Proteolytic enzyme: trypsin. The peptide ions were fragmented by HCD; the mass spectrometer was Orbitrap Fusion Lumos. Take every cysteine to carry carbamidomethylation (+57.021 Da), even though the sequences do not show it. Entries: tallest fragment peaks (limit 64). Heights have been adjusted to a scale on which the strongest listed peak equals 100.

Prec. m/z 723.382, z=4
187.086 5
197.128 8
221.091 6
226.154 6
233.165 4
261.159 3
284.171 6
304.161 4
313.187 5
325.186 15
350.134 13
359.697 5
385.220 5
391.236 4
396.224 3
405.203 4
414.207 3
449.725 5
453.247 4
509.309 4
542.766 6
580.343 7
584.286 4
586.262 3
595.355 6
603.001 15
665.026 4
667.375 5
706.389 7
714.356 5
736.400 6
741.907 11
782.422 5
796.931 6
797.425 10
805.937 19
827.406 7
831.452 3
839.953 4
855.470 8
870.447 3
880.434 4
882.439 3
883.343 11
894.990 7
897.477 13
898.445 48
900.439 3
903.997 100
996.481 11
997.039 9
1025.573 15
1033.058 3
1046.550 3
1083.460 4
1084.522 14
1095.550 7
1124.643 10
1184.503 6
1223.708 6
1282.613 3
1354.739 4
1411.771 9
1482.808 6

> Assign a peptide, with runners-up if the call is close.
  SPKPVASCAWPVQAGMVVKTNSPLTHK, 99%

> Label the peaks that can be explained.
197.128 = int(PV), 226.154 = int(PK), 284.171 = y2, 313.187 = b3, 325.186 = b7-H2O++, 385.220 = y3, 396.224 = int(PVQA), 405.203 = b8-H2O++, 414.207 = b8++, 449.725 = b9++, 453.247 = int(PVQAG), 509.309 = b5, 542.766 = b10++, 580.343 = b6, 584.286 = int(PVQAGM), 586.262 = int(PVASCA), 595.355 = y5, 603.001 = y17+++, 665.026 = y18+++, 667.375 = b7, 706.389 = y13++, 741.907 = y14++, 796.931 = y15-H2O++, 797.425 = y15-NH3++, 805.937 = y15++, 827.406 = b8, 855.470 = y16++, 870.447 = a9, 880.434 = b9-H2O, 894.990 = y17-H2O++, 897.477 = y8, 898.445 = b9, 903.997 = y17++, 997.039 = y18++, 1025.573 = y9, 1084.522 = b10, 1124.643 = y10, 1223.708 = y11, 1354.739 = y12, 1411.771 = y13, 1482.808 = y14
Likely also present: YGEVNNDYVMIK/2 at m/z 722.84, with 221.091 = b2, 350.134 = b3, 391.236 = y3, 882.439 = y7, 996.481 = y8, 1095.550 = y9